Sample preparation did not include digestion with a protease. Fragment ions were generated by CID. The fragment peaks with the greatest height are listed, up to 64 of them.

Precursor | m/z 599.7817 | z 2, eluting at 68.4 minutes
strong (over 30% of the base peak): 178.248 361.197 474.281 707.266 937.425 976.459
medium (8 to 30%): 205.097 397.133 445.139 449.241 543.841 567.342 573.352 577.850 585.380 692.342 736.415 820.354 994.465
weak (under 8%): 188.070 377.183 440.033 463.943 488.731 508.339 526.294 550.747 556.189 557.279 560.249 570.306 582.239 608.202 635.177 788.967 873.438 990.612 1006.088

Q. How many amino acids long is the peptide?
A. It contains 9 residues.

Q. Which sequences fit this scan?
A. EEGM[Oxidation]YVLRW
Confidence in the match: 99%

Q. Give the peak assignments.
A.
  205.10 y1
  361.20 y2
  474.28 y3
  573.35 y4
  736.42 y5
  994.47 b8
  445.14 b4-H2O
  608.20 b5-H2O
  707.27 b6-H2O
  820.35 b7-H2O
  976.46 b8-H2O
  488.73 b8-H2O++

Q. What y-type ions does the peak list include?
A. y1, y2, y3, y4 and y5.